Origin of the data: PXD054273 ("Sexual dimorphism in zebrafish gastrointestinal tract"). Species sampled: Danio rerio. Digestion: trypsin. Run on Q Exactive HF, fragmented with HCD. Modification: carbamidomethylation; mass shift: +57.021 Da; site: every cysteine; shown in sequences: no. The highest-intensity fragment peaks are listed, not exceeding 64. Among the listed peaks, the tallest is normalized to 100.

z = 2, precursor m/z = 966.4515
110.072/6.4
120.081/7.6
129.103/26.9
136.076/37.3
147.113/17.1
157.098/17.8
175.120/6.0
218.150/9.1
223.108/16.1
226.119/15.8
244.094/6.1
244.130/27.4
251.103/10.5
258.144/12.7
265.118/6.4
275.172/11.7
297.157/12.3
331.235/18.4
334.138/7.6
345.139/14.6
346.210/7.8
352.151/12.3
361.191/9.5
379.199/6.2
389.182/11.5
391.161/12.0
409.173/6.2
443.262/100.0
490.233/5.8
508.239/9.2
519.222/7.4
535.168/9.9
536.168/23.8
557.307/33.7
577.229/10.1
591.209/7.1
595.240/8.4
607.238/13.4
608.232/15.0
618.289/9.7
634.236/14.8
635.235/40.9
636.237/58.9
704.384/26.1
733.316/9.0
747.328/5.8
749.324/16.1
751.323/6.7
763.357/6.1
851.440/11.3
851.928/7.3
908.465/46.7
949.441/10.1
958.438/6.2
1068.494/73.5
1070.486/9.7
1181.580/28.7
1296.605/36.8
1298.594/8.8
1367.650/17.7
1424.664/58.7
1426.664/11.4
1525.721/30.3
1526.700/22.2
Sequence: GVSYTGADICGFFNPAQK [99%]
Cleavages seen: 15 of 17 | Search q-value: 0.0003 | Protein match: Sucrase-isomaltase, intestinal (si, A0AC58HWA7) | Position in protein: 1505-1522 | Species: Danio rerio | Precursor neutral mass: 1930.888 Da | Stretches of unproven order: G1-V2
Interpreted peaks: 120.081: imm(F); 129.103: a2; 136.076: imm(Y); 147.113: y1; 157.098: b2; 223.108: SY-CO internal; 226.119: b3-H2O; 244.094: GAD internal; 244.130: b3; 251.103: SY internal; 258.144: y2-NH3; 265.118: YT internal; 275.172: y2; 297.157: PAQ internal; 334.138: SYT-H2O internal; 345.139: TGAD internal; 346.210: y3; 352.151: SYT internal; 389.182: b4-H2O; 409.173: SYTG internal; 443.262: y4; 490.233: b5-H2O; 508.239: b5; 557.307: y5; 618.289: b7-H2O; 733.316: b8-H2O; 751.323: b8; 763.357: y14^2; 851.440: y7; 908.465: y8; 1068.494: y9; 1181.580: y10; 1296.605: y11; 1367.650: y12; 1424.664: y13; 1525.721: y14